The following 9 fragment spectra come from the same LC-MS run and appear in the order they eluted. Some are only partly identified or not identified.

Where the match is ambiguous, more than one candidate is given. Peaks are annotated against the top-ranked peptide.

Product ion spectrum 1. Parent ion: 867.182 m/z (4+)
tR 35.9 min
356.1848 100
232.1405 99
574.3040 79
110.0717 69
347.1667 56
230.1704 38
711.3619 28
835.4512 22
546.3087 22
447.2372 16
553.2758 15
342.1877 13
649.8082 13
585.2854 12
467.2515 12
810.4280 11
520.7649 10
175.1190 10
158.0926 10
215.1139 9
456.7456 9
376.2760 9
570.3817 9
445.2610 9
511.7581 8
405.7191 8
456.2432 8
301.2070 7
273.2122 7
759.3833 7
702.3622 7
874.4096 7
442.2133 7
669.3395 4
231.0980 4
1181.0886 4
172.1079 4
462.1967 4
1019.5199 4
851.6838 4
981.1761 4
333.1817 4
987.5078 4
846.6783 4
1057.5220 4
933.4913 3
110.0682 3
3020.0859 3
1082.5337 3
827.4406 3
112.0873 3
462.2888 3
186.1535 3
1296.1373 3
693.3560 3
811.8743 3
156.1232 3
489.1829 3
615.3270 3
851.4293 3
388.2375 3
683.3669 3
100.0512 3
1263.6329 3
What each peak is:
y_1 +R: 175.12
y_2 +G: 232.14
y_3 +D: 347.17
y_4 +N(+0.98): 462.20
y_6 +K(+229.16)N: 933.49
y_6++: 467.25
y_8++ +GD: 553.28
b_1 +(+229.16)-A: 301.21
b_2 +S: 388.24
b_3 +G: 445.26
b_4 +E: 574.30
b_5 +H: 711.36
b_5++: 356.18
b_6 +V: 810.43
b_6++: 405.72
b_7++ +T: 456.24
b_8++ +E: 520.76
b_9++ +E: 585.29
b_10++ +E: 649.81
y_1-NH3: 158.09
y_2-NH3: 215.11
b_5-H2O: 693.36
b_7-H2O++: 447.24
b_8-H2O++: 511.76
a_1: 273.21
a_4: 546.31
a_5: 683.37
internal TE: 231.10
internal TEEE: 489.18
internal DK(+229.16)NN(+0.98): 702.36
immonium H: 110.07
immonium R-NH3: 112.09
whole tag: 230.17
b_7++ 13C: 456.75
Possible peptides:
* (+229.16)-ASGEHVTEEEIESLM(+15.99)K(+229.16)DGDK(+229.16)NN(+0.98)DGR via the M+1 peak (prob. 0.90)
Mods: a TMT 6/10/11-plex tag on the N-terminus, oxidation on M15, a TMT 6/10/11-plex tag on K16, a TMT 6/10/11-plex tag on K20 and deamidation on N22
Formula: C134[13C]12H237N36[15N]3O55S
Theoretical neutral mass: 3463.6982 Da
Intensity explained: 82%
Organism: Mus musculus

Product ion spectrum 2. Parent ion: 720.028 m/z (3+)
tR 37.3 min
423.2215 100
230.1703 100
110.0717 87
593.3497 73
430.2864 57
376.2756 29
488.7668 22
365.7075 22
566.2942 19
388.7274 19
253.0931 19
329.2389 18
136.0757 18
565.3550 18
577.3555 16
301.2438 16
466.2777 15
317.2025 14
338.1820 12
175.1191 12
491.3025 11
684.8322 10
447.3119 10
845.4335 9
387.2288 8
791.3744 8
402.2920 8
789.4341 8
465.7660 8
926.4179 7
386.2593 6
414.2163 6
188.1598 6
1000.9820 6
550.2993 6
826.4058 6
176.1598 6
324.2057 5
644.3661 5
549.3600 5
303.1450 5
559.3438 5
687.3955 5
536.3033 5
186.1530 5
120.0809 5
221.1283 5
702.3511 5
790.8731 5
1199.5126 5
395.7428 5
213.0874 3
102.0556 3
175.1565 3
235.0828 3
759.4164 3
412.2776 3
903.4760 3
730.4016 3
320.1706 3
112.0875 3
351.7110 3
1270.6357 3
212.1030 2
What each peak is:
y_1 +K(+229.16): 376.28
y_2 +D: 491.30
y_3++ +R: 324.21
y_4++ +E: 388.73
y_6++ +AE: 488.77
y_9++ +NYD: 684.83
y_11++ +PD: 790.87
b_1 +(+229.16)-V: 329.24
b_2 +T: 430.29
b_3 +F: 577.36
b_5 +PD: 789.43
b_6 +N: 903.48
y_4-NH3: 759.42
b_2-H2O: 412.28
b_3-H2O: 559.34
a_1: 301.24
a_2: 402.29
a_3: 549.36
immonium E: 102.06
immonium R-NH3: 112.09
immonium F: 120.08
immonium Y: 136.08
whole tag: 230.17
y_11++ 13C: 791.37
Possible peptides:
* (+229.16)-VTFPDNYDAEERDK(+229.16) via the M+1 peak (prob. 0.75)
* (+229.16)-VTFPDN(+0.98)YDAEERDK(+229.16) (prob. 0.10)

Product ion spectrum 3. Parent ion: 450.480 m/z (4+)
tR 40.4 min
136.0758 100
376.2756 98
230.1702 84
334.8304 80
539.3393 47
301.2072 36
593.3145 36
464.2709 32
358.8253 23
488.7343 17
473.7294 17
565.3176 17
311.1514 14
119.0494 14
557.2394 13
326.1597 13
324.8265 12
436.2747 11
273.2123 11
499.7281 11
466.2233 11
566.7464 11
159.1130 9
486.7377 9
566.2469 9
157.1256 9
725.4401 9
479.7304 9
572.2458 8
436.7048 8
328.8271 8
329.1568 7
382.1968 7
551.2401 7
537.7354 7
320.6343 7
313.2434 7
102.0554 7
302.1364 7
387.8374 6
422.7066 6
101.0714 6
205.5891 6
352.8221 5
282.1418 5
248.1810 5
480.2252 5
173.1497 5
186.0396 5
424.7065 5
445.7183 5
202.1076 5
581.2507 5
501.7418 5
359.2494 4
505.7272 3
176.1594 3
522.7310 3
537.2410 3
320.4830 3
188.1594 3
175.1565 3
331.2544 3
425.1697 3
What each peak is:
y_1 +K(+229.16): 376.28
y_2 +Y: 539.34
y_4 +SV: 725.44
b_1 +(+229.16)-A: 301.21
b_2 +Y: 464.27
b_3 +E: 593.31
y_1-NH3: 359.25
a_1: 273.21
a_2: 436.27
a_3: 565.32
immonium Q: 101.07
immonium E: 102.06
immonium Y: 136.08
whole tag: 230.17
Possible peptides:
* (+229.16)-AYELQSDSVYK(+229.16) with a calcium ion in place of two protons (+37.947 Da) (unlocalised) (prob. 0.90)
Organism: Mus musculus

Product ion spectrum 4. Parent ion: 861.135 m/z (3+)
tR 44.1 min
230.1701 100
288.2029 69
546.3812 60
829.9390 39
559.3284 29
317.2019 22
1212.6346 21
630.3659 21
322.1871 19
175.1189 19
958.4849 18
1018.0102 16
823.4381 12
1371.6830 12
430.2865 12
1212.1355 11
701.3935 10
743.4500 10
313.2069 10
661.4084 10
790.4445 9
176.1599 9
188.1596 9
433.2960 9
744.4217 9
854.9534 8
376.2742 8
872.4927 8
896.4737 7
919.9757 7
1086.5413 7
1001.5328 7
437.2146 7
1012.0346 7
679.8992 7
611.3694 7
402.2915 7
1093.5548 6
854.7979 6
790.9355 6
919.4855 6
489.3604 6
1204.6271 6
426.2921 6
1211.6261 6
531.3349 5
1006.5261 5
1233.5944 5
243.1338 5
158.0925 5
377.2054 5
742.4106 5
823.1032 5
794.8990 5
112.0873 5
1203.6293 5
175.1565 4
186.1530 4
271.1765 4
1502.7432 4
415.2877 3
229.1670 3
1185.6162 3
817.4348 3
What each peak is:
y_2 +K(+229.16)L: 489.36
y_3 +G: 546.38
y_4 +N(+0.98): 661.41
y_5 +E: 790.44
y_6 +E: 919.49
y_7 +S: 1006.53
y_8 +S: 1093.55
y_11++ +EK(+229.16)E: 854.95
b_1 +(+229.16)-S: 317.20
b_2 +L: 430.29
b_3 +E: 559.33
b_4 +A: 630.37
b_5 +I: 743.45
b_6 +E: 872.49
b_7 +E: 1001.53
b_8++ +K(+229.16): 679.90
b_9++ +E: 744.42
b_14++: 1018.01
a_2: 402.29
a_3: 531.33
precursor-H2O+++: 854.80
whole tag: 230.17
Possible peptides:
* (+229.16)-SLEAIEEK(+229.16)ESSEEN(+0.98)GK(+229.16)L via the M+1 peak (prob. 0.90)
Mods: a TMT 6/10/11-plex tag on the N-terminus, a TMT 6/10/11-plex tag on K8, deamidation on N14 and a TMT 6/10/11-plex tag on K16
Formula: C102[13C]12H189N22[15N]3O41
Theoretical neutral mass: 2579.3786 Da
Intensity explained: 47%
Organism: Mus musculus

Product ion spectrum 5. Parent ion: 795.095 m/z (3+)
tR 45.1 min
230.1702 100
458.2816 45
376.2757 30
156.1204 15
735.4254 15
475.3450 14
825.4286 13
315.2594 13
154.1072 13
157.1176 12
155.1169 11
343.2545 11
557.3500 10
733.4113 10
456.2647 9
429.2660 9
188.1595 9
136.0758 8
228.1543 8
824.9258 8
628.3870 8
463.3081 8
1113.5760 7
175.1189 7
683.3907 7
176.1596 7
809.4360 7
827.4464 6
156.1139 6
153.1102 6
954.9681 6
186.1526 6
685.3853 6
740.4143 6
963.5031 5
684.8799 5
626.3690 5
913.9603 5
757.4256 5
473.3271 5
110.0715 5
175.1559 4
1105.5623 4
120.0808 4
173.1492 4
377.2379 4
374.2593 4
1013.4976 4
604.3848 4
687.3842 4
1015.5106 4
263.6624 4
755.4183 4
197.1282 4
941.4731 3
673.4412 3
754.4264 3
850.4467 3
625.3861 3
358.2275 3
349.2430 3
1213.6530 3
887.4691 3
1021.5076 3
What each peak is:
y_1 +K(+229.16): 376.28
y_2 +V: 475.35
y_3 +E: 604.38
y_7++: 684.88
y_11++: 913.96
y_12++ +V: 963.50
b_1 +(+229.16)-I: 343.25
b_2 +D: 458.28
b_3 +V: 557.35
b_4 +A: 628.39
b_5 +E: 757.43
b_7 +EE: 1015.51
b_12++: 954.97
y_4-H2O: 733.41
a_1: 315.26
immonium Y: 136.08
whole tag: 230.17
y_7++ 13C: 685.39
Possible peptides:
* (+229.16)-IDVAEEEK(+229.16)YD(-18.01)M(+15.99)EVK(+229.16) (prob. 0.75)
* (+229.16)-IDVAEEEK(+229.16)YDM(+15.99)E(-18.01)VK(+229.16) (prob. 0.15)
Organism: Mus musculus

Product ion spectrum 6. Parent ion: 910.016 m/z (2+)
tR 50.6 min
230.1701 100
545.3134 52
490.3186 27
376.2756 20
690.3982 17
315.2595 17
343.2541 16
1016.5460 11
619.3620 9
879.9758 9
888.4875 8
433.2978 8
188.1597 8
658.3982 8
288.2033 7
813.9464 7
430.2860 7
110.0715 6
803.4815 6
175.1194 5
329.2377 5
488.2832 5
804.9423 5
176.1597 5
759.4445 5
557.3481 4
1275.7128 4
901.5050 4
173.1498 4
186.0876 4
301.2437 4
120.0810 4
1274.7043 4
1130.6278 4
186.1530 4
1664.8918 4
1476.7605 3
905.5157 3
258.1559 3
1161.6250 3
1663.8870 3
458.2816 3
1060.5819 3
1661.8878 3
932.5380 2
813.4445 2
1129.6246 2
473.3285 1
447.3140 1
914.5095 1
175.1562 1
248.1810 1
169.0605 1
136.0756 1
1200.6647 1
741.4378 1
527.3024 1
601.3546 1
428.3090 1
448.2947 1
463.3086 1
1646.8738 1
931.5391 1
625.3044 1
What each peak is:
y_1 +K(+229.16): 376.28
y_2 +G: 433.30
y_3 +G: 490.32
y_4 +E: 619.36
y_5 +A: 690.40
y_6 +I: 803.48
y_7 +Q: 931.54
y_8 +E: 1060.58
y_9 +T: 1161.63
y_10 +L: 1274.70
y_12 +SD: 1476.76
b_1 +(+229.16)-I: 343.25
b_2 +S: 430.29
b_3 +D: 545.31
b_4 +L: 658.40
b_5 +T: 759.44
b_6 +E: 888.49
b_7 +Q: 1016.55
b_8 +I: 1129.62
b_9 +A: 1200.66
y_4-H2O: 601.35
y_7-NH3: 914.51
b_3-H2O: 527.30
b_5-H2O: 741.44
a_1: 315.26
precursor-NH3++: 901.51
whole tag: 230.17
y_10 13C: 1275.71
Possible peptides:
* (+229.16)-ISDLTEQIAEGGK(+229.16) (prob. 0.99)
Mods: a TMT 6/10/11-plex tag on the N-terminus and a TMT 6/10/11-plex tag on K13
Formula: C73[13C]8H137N17[15N]2O27
Theoretical neutral mass: 1818.0140 Da
Intensity explained: 73%
Peptide ends: one end was not made by the enzyme

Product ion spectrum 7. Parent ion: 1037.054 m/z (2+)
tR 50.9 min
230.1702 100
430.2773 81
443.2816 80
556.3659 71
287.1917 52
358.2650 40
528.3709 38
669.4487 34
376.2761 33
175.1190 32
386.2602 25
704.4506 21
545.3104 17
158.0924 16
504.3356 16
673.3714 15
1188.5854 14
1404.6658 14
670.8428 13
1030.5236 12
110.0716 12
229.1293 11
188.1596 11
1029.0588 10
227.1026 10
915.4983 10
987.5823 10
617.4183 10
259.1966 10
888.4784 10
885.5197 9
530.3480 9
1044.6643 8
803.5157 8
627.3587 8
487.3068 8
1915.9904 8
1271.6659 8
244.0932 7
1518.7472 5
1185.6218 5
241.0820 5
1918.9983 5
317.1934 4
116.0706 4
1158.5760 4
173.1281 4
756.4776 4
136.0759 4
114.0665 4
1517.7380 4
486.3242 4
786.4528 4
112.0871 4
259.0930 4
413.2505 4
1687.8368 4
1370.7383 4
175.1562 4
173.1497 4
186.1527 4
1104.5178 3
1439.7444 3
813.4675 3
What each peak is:
y_1 +R: 175.12
y_3 +AA: 317.19
y_4 +I: 430.28
y_8: 888.48
y_11 +GNE: 1188.59
y_13 +SE: 1404.67
y_14 +I: 1517.74
y_16 +GI: 1687.84
b_1 +(+229.16)-G: 287.19
b_2 +V: 386.26
b_3 +G: 443.28
b_4 +I: 556.37
b_5 +I: 669.45
b_6 +S: 756.48
b_7 +E: 885.52
b_10 +GNE: 1185.62
y_1-NH3: 158.09
y_2-NH3: 229.13
y_4-NH3: 413.25
a_1: 259.20
a_2: 358.27
a_4: 528.37
internal E(+14.02)D-H2O: 241.08
internal NE: 244.09
internal E(+14.02)D: 259.09
immonium R-NH3: 112.09
whole tag: 230.17
y_14 13C: 1518.75
Possible peptides:
* (+229.16)-GVGIISEGNETVE(+14.02)DIAAR (prob. 0.85)
Mods: a TMT 6/10/11-plex tag on the N-terminus and methylation on E13
Formula: C85[13C]4H150N23[15N]O32
Theoretical neutral mass: 2072.0953 Da
Intensity explained: 68%

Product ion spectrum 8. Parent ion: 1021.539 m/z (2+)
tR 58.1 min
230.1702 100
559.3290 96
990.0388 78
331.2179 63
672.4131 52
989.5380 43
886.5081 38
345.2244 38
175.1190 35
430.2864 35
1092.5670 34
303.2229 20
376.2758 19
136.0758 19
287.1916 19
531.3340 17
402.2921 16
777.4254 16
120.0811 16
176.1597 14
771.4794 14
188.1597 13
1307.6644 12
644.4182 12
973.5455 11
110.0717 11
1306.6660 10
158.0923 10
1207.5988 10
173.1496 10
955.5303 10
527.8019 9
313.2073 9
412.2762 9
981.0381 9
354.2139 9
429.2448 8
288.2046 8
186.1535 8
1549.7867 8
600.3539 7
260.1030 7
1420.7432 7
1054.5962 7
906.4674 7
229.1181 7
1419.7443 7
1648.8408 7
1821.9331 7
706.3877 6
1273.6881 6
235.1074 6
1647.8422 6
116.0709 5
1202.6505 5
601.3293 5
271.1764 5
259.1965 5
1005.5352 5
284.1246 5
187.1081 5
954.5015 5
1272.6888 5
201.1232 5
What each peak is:
y_1 +R: 175.12
y_2 +L: 288.20
b_1 +(+229.16)-T: 331.22
b_2 +V: 430.29
b_3 +E: 559.33
b_4 +I: 672.41
b_5 +V: 771.48
b_6 +D: 886.51
b_7 +S: 973.55
b_10 +VEA: 1272.69
y_1-NH3: 158.09
y_2-NH3: 271.18
y_6-CH4SO: 706.39
y_7-CH4SO: 777.43
y_8-CH4SO: 906.47
y_9-CH4SO: 1005.54
y_10-CH4SO: 1092.57
y_11-CH4SO: 1207.60
y_12-CH4SO: 1306.67
y_13-CH4SO: 1419.74
b_2-H2O: 412.28
b_7-H2O: 955.53
b_8-H2O: 1054.60
a_1: 303.22
a_2: 402.29
a_3: 531.33
a_4: 644.42
precursor-CH4SO++: 989.54
internal SV: 187.11
internal VE-CO: 201.12
internal VE: 229.12
internal AY: 235.11
immonium Y: 136.08
whole tag: 230.17
precursor-CH4SO++ 13C: 990.04
b_10 13C: 1273.69
y_12-CH4SO 13C: 1307.66
y_13-CH4SO 13C: 1420.74
Possible peptides:
* (+229.16)-TVEIVDSVEAYATM(+15.99)LR (prob. 0.99)
Mods: a TMT 6/10/11-plex tag on the N-terminus and oxidation on M14
Formula: C86[13C]4H149N20[15N]O30S
Theoretical neutral mass: 2041.0604 Da
Intensity explained: 76%
Organism: Mus musculus
Peptide ends: one end was not made by the enzyme

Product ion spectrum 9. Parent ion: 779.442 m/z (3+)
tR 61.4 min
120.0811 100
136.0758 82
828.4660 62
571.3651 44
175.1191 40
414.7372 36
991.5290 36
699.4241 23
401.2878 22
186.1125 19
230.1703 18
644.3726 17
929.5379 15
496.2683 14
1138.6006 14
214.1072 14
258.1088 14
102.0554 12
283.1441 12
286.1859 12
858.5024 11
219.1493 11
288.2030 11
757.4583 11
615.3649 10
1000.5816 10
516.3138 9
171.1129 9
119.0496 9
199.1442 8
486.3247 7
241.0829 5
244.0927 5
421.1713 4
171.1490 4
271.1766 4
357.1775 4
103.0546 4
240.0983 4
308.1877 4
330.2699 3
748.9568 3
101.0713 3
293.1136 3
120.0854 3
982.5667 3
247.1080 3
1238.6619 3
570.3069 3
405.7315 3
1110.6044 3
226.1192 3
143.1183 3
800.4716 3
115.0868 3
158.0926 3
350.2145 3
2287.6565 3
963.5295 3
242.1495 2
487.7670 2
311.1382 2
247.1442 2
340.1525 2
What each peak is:
y_1 +R: 175.12
y_2 +I: 288.20
y_3 +I: 401.29
y_4 +D: 516.31
y_5 +Q: 644.37
y_6 +L: 757.46
y_7 +T: 858.50
y_8 +A: 929.54
y_9 +A: 1000.58
b_2 +(+229.16)-LK(+100.02): 571.37
b_2++: 286.19
b_3 +Q: 699.42
b_3++: 350.21
b_4 +E: 828.47
b_4++: 414.74
b_5 +Y: 991.53
b_5++: 496.27
b_6 +F: 1138.60
y_1-NH3: 158.09
y_2-NH3: 271.18
y_9-H2O: 982.57
b_4-H2O++: 405.73
a_4: 800.47
a_5: 963.53
a_6: 1110.60
internal VA-CO: 143.12
internal VA: 171.11
internal VV-CO: 171.15
internal VV: 199.14
internal FV-CO: 219.15
internal QE-H2O: 240.10
internal LQ: 242.15
internal QD: 244.09
internal FV: 247.14
internal QE: 258.11
internal YF-CO: 283.14
internal EY: 293.11
internal YF: 311.14
internal K(+100.02)Q: 357.18
internal QEY: 421.17
immonium Q: 101.07
immonium E: 102.06
immonium F: 120.08
immonium Y: 136.08
whole tag: 230.17
Possible peptides:
* (+229.16)-LK(+100.02)QEYFVVAATLQDIIR (prob. 0.90)
Mods: a TMT 6/10/11-plex tag on the N-terminus and succinylation on K2
Formula: C105[13C]4H175N24[15N]O31
Theoretical neutral mass: 2335.2990 Da
Intensity explained: 87%

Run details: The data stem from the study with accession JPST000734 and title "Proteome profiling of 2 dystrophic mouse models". Sample source (organism): Mus musculus. Protein digestion was performed with trypsin. Instrument = Q Exactive; fragmentation = HCD.